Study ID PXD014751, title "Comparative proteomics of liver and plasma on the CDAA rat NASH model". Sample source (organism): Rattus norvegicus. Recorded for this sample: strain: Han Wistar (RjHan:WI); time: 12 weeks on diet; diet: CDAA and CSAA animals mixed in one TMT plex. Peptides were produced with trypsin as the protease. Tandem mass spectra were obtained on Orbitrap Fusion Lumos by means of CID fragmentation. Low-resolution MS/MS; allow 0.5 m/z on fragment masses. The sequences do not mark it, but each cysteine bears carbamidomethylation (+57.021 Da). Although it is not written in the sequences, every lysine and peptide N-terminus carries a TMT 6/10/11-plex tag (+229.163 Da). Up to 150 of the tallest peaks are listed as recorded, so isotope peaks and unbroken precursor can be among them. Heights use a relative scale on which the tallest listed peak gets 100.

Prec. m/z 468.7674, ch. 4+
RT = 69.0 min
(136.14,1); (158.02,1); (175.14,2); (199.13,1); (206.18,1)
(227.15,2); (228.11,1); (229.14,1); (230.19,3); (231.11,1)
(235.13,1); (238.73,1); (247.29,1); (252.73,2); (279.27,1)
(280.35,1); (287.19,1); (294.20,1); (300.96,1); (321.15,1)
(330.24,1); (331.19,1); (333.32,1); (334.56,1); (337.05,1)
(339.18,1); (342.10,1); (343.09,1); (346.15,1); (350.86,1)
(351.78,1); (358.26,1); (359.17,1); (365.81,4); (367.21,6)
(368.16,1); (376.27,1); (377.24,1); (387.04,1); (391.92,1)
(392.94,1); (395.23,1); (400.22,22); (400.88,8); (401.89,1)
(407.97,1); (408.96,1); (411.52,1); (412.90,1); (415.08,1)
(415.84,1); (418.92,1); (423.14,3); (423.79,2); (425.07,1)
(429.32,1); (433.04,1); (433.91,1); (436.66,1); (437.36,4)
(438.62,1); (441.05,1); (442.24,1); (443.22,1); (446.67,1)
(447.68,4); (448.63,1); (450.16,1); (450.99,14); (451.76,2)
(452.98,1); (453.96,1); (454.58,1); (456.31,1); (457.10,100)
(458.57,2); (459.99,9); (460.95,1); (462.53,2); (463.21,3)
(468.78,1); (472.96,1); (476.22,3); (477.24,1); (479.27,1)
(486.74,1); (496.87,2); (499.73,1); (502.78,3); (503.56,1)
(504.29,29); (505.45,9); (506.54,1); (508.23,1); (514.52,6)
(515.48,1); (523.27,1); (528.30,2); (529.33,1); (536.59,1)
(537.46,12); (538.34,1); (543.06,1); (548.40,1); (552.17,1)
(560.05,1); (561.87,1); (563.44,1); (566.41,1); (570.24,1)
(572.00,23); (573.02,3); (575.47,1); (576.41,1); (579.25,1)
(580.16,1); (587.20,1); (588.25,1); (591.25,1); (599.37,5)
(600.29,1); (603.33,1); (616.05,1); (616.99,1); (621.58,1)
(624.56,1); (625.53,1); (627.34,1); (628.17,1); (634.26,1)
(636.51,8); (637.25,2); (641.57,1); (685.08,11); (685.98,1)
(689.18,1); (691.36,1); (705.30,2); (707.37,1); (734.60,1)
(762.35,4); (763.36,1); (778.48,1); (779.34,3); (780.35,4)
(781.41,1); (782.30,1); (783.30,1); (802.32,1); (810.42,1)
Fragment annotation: 400.22 = y5++, 572.00 = y8++, 636.51 = y9++, 685.08 = y10++, 457.10 = y10+++, 502.78 = y11+++, 367.21 = b1, 504.29 = b2, 365.81 = b4++, 423.14 = b5++, 537.46 = b7++, 528.30 = b7-H2O++, 476.22 = a2, 368.16 = b1 iso1, 505.45 = b2 iso1
Best candidate: HHPEDVEPAVRK
Est. probability: 98%
Mods: only the fixed ones; Theoretical neutral mass: 1871.0419 Da; Error: -0.8 ppm; Matched intensity: 60%; Backbone bonds with an ion: 6 of 11; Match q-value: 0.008; Protein: Aldo-keto reductase family 1 member A1 (Akr1a1, P51635); Protein positions: 86-97